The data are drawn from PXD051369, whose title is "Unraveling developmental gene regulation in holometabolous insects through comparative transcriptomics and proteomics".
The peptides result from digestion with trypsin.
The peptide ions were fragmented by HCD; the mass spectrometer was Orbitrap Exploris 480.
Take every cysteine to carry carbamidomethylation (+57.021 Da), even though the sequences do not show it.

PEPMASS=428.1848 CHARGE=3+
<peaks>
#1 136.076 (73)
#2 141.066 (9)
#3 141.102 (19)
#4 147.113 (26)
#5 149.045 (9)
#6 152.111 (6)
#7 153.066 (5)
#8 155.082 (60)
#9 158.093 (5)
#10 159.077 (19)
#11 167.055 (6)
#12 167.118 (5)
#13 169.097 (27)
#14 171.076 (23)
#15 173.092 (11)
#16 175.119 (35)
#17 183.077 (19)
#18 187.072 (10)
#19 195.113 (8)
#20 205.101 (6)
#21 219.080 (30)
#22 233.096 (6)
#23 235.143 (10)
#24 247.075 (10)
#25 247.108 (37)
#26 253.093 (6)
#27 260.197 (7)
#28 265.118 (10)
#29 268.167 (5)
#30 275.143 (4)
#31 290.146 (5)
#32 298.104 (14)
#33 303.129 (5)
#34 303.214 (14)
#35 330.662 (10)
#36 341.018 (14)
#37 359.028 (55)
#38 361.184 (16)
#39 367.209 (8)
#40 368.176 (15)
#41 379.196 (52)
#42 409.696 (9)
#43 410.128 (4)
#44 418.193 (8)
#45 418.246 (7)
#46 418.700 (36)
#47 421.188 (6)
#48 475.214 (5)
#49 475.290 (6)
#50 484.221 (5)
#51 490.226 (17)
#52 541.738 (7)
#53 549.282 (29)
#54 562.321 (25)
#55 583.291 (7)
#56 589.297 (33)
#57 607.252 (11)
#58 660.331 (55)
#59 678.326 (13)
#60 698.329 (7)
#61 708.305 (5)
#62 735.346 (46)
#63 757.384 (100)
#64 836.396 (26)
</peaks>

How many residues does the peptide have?
Length: 11 residues.

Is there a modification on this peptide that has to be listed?
None to report.

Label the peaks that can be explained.
147.113 (y1 +K) | 303.214 (y2 +R) | 152.111 (y2^2) | 418.246 (y3 +D) | 549.282 (y4 +M) | 275.143 (y4^2) | 678.326 (y5 +E) | 735.346 (y6 +G) | 368.176 (y6^2) | 836.396 (y7 +T) | 418.700 (y7^2) | 484.221 (y8^2 +M) | 541.738 (y9^2 +D) | 330.662 (y5-H2O^2) | 409.696 (y7-H2O^2) | 475.214 (y8-H2O^2) | 183.077 (b2-H2O) | 298.104 (b3-H2O) | 173.092 (a2)

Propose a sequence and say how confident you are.
EADMTGEMDRK (confidence 0.99)

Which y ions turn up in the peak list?
y1, y2, y3, y4, y5, y6, y7, y8 and y9.

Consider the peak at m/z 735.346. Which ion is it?
The peak at m/z 735.346 is the ion y6, which here means the last 6 residues (GEMDRK), charge 1+.

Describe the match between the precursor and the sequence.
The expected m/z is 428.1849, making the error -0.3 ppm.